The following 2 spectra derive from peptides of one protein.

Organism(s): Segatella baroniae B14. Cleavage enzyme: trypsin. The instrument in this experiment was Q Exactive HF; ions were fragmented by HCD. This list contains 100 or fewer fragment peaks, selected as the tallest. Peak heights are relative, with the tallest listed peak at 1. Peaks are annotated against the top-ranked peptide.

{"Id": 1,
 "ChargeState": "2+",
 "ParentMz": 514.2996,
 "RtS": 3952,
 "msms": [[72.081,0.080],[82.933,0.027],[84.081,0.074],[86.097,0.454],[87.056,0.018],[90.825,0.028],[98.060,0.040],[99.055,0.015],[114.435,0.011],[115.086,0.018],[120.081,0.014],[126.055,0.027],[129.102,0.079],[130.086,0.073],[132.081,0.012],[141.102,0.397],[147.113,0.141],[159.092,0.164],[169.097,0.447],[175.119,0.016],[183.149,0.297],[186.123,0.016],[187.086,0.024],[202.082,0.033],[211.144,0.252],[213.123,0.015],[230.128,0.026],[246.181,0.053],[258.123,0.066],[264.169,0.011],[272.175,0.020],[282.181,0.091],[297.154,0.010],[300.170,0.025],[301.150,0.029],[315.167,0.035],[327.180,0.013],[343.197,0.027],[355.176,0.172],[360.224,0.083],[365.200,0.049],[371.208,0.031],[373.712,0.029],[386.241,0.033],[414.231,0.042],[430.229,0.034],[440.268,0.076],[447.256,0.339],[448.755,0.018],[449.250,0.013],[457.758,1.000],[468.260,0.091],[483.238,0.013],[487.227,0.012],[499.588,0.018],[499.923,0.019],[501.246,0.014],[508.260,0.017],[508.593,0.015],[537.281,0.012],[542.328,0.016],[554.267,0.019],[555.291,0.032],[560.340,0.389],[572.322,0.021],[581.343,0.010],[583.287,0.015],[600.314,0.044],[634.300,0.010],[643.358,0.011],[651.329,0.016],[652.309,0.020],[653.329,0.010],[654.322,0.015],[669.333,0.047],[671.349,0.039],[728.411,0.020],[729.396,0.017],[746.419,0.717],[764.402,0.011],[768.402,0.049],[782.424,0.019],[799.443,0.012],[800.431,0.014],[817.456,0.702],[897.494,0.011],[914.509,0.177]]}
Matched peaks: 72.081 [imm(V)] | 84.081 [imm(K-17)] | 86.097 [imm(L/I)] | 87.056 [imm(N)] | 129.102 [y1-18] | 130.086 [y1-17] | 141.102 [int(PA-28)] | 147.113 [y1] | 159.092 [imm(W)] | 169.097 [int(PA)] | 183.149 [a2] | 202.082 [int(SN)] | 211.144 [b2] | 230.128 [int(AW-28)] | 246.181 [y2] | 258.123 [int(AW)] | 264.169 [b3-18] | 272.175 [int(WL-28)] | 282.181 [b3] | 297.154 [int(LSN-18)] | 300.170 [int(WL)] | 301.150 [int(SNV)] | 315.167 [int(LSN)] | 343.197 [y3-17] | 355.176 [int(PAW)] | 360.224 [y3] | 365.200 [y6-17(2+)] | 371.208 [int(AWL)] | 373.712 [y6(2+)] | 414.231 [int(LSNV)] | 430.229 [y4-17] | 440.268 [a4] | 447.256 [y4] | 448.755 [y8-18(2+)] | 457.758 [y8(2+)] | 468.260 [b4] | 501.246 [int(WLSN)] | 542.328 [y5-18] | 555.291 [int(PAWLS)] | 560.340 [y5] | 581.343 [b5] | 669.333 [int(PAWLSN)] | 728.411 [y6-18] | 729.396 [y6-17] | 746.419 [y6] | 764.402 [b7-18] | 782.424 [b7] | 799.443 [y7-18] | 800.431 [y7-17] | 817.456 [y7] | 914.509 [y8]
Top hit: LPAWLSNVK [high, 99%]

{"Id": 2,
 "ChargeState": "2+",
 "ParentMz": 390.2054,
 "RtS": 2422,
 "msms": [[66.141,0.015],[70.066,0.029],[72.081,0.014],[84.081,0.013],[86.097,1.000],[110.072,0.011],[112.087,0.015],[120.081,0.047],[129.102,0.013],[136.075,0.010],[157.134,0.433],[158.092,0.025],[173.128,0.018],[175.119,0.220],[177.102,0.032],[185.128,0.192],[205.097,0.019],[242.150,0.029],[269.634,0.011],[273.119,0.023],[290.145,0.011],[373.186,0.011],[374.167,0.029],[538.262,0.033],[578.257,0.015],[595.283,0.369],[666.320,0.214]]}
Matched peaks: 86.097 [imm(L/I)] | 112.087 [imm(R-17)] | 120.081 [imm(F)] | 157.134 [a2] | 158.092 [y1-17] | 175.119 [y1] | 177.102 [int(GF-28)] | 185.128 [b2] | 205.097 [int(GF)] | 242.150 [b3] | 269.634 [y4(2+)] | 273.119 [y2-17] | 290.145 [y2] | 373.186 [y3-18] | 374.167 [y3-17] | 538.262 [y4] | 578.257 [y5-17] | 595.283 [y5] | 666.320 [y6]
Top hit: LAGFTDR [high, 99%]

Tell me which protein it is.
OprO/OprP family protein (PBR_2217, D8DWY9).

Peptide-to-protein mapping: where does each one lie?
LPAWLSNVK (23-31), LAGFTDR (138-144).

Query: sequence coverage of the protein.
Coverage: 16 of 372 residues, 4%.